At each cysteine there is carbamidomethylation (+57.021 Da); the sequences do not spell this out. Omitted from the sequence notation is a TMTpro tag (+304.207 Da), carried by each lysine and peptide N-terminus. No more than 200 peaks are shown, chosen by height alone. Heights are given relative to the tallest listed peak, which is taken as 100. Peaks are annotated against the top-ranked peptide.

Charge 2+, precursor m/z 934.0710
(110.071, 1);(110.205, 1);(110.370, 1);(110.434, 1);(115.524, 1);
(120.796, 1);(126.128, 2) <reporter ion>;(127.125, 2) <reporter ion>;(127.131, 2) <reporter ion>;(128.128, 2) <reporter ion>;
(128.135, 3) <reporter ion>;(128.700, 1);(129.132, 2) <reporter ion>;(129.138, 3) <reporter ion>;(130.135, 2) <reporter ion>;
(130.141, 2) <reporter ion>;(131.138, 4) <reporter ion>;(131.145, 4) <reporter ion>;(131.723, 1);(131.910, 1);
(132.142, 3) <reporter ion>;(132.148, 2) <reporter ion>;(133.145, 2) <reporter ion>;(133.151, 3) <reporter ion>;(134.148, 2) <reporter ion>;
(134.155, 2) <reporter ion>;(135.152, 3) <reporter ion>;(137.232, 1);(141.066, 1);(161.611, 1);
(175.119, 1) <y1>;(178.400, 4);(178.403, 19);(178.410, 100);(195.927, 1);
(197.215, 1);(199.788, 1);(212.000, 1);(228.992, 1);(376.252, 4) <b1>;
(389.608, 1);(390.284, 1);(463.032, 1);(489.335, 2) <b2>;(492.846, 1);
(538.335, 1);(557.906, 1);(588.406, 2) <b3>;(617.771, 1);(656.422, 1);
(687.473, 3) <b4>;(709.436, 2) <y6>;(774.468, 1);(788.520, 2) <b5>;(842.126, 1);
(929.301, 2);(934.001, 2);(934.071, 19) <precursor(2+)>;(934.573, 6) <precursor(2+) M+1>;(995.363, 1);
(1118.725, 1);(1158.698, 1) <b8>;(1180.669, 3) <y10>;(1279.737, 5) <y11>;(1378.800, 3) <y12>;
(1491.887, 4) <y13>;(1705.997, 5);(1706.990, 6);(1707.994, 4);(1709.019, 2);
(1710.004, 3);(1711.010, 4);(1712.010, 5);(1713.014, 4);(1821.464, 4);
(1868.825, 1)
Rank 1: ALVVTLEQPPNLLR (prob. 0.99)
Modifications: only the fixed ones | Formula: C79[13C]7H148N20[15N]2O23 | Mass error: +0.6 ppm | Cleavages seen: 7 of 13 | Source protein: Eukaryotic translation initiation factor 4 gamma 1 (EIF4G1, Q04637) | Position in protein: 1530-1543 | Organism: Homo sapiens | Measured neutral mass: 1866.127 Da | Cleavage: one end was not made by the enzyme

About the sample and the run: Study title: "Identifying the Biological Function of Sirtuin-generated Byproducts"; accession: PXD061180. Taxon: Homo sapiens. Proteins were proteolysed with trypsin. The instrument was Orbitrap Fusion Lumos, and the fragmentation method was HCD.